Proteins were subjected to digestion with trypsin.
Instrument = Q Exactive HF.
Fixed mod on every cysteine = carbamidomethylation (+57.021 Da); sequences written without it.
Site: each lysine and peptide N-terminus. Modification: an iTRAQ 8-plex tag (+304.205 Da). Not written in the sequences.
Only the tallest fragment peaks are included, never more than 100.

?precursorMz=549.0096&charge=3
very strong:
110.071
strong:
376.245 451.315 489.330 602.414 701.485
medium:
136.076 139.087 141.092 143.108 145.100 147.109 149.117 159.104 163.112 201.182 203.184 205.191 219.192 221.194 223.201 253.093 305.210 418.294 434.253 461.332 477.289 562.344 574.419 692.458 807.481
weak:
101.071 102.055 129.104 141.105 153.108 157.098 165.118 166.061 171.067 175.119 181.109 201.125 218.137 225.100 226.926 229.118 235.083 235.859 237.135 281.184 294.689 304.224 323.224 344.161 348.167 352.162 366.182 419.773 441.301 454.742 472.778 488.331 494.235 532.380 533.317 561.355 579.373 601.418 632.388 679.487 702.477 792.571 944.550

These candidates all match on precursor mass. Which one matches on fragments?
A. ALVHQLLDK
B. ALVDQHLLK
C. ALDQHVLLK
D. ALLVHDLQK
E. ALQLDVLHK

D (ALLVHDLQK). Match counts for b and y ions: 3 for A, 3 for B, 3 for C, 12 for D and 4 for E.

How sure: 0.99
Peak labels:
- Q immonium, 101.071
- H immonium, 110.071
- int(DL), 229.118
- int(VH), 237.135
- int(HD), 253.093
- tag ion, 305.210
- int(VHD), 352.162
- b1, 376.245
- b5²⁺, 419.773
- y1, 451.315
- a2, 461.332
- y5²⁺, 472.778
- b6²⁺, 477.289
- b2, 489.330
- int(HDLQ), 494.235
- y2-NH3, 562.344
- a3, 574.419
- y2, 579.373
- b3, 602.414
- y3, 692.458
- b4, 701.485
- y4, 807.481
- y5, 944.550